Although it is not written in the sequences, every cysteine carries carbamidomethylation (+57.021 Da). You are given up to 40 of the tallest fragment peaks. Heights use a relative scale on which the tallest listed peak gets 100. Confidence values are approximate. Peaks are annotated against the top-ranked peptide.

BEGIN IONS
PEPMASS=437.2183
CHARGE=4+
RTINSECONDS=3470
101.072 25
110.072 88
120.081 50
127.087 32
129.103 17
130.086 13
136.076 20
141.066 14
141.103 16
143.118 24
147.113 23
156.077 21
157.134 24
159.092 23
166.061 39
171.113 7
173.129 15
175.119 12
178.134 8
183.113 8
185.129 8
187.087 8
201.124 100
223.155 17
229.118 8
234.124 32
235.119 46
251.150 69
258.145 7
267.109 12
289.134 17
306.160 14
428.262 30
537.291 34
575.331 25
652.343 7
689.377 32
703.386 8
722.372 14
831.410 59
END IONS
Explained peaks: y1 at 156.077 | y5 at 537.291 | y7 at 722.372 | y2-H2O at 235.119 | imm. Q at 101.072 | imm. H at 110.072 | imm. F at 120.081 | imm. W at 159.092
Best hit: VWFPHELDGQGARPH (about even)

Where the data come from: The sample was sourced from Homo sapiens. Sample conditions: material: brain microvessels; extract: tryptic peptides (FASP). The proteins had been digested by trypsin. Setup: Q Exactive HF, HCD.